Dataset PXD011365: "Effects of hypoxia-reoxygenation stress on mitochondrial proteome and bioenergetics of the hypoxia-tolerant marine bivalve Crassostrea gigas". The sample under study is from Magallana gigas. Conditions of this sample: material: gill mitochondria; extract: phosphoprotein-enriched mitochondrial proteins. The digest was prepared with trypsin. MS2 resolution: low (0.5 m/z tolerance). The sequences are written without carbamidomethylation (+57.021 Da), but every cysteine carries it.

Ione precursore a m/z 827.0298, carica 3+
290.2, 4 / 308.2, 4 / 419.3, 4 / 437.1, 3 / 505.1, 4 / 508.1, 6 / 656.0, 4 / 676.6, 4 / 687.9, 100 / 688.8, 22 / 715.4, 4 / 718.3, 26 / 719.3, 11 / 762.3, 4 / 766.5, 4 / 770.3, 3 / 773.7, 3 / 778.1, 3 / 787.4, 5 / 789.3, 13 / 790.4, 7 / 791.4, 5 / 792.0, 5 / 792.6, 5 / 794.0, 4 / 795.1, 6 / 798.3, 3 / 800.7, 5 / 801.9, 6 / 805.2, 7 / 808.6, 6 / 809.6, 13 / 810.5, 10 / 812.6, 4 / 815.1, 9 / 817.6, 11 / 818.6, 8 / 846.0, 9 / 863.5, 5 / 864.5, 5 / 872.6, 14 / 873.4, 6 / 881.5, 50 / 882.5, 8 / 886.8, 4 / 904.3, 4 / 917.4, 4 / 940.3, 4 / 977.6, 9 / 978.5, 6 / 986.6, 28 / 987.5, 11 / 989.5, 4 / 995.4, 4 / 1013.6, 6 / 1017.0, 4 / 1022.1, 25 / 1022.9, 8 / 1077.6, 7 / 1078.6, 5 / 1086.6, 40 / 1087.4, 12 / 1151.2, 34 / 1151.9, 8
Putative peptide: TTNGDNALTEGTEEEKAPIAEEC (0.90)
Modified residues: only the fixed ones
Elemental formula: C99H159N27O45S
Bonds covered: 7 of 22
Stretches of unproven order: T1-E15, P18-I19
Interpreted peaks:
y2 308.2
y3 437.1
y4 508.1
y6 718.3
y7 789.3
y8 917.4
b16²⁺ 846.0
b17²⁺ 881.5
b19²⁺ 986.6
b20²⁺ 1022.1
b21²⁺ 1086.6
b22²⁺ 1151.2
y2-H2O 290.2
b17-H2O²⁺ 872.6
b19-H2O²⁺ 977.6
y6 iso1 719.3
y7 iso1 790.4